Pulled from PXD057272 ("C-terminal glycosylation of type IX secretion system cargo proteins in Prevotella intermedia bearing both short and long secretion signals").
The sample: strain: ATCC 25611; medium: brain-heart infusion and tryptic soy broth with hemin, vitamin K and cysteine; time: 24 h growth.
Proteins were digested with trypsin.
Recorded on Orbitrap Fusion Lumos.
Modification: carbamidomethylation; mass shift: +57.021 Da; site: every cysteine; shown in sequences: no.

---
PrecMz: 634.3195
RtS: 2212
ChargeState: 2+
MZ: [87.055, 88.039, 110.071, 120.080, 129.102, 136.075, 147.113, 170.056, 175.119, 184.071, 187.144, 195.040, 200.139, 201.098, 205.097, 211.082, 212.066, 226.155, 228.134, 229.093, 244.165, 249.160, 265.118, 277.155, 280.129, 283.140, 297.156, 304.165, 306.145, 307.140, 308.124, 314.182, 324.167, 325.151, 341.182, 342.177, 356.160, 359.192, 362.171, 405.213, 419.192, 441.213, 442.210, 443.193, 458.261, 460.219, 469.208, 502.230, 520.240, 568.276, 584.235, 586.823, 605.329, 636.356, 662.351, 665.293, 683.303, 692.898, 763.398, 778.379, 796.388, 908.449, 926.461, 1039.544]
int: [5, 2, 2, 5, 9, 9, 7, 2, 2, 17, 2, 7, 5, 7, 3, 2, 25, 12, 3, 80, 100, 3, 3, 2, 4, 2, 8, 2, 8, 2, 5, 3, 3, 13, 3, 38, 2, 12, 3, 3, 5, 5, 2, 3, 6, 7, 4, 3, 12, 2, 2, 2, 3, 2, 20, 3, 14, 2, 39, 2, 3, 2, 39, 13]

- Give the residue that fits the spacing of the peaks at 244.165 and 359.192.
  Gap of 115.027 observed, consistent with residue mass 115.027 for aspartate (D).

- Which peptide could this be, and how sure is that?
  {"NNLYTGFVDPK": 0.99}

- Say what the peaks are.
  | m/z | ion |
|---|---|
| 87.055 | a1 |
| 88.039 | Imm-D |
| 120.080 | Imm-F |
| 129.102 | y1-H2O |
| 136.075 | Imm-Y |
| 147.113 | y1 |
| 200.139 | int(NL-CO) |
| 201.098 | a2 |
| 205.097 | int(GF) |
| 211.082 | b2-H2O |
| 212.066 | b2-NH3 |
| 226.155 | y2-H2O |
| 228.134 | int(NL) |
| 229.093 | b2 |
| 244.165 | y2 |
| 249.160 | int(LY-CO) |
| 265.118 | int(YT) |
| 277.155 | int(LY) |
| 304.165 | int(GFV) |
| 306.145 | int(TGF) |
| 314.182 | a3 |
| 324.167 | b3-H2O |
| 325.151 | b3-NH3 |
| 341.182 | y3-H2O |
| 342.177 | b3 |
| 359.192 | y3 |
| 362.171 | int(FVD) |
| 405.213 | int(TGFV) |
| 419.192 | int(GFVD) |
| 458.261 | y4 |
| 469.208 | int(YTGF) |
| 605.329 | y5 |
| 662.351 | y6 |
| 763.398 | y7 |
| 908.449 | y8-H2O |
| 926.461 | y8 |
| 1039.544 | y9 |

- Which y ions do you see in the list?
  y1, y2, y3, y4, y5, y6, y7, y8 and y9.

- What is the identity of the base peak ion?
  The peak at m/z 244.165 is y2: the last 2 residues (PK), charge 1+.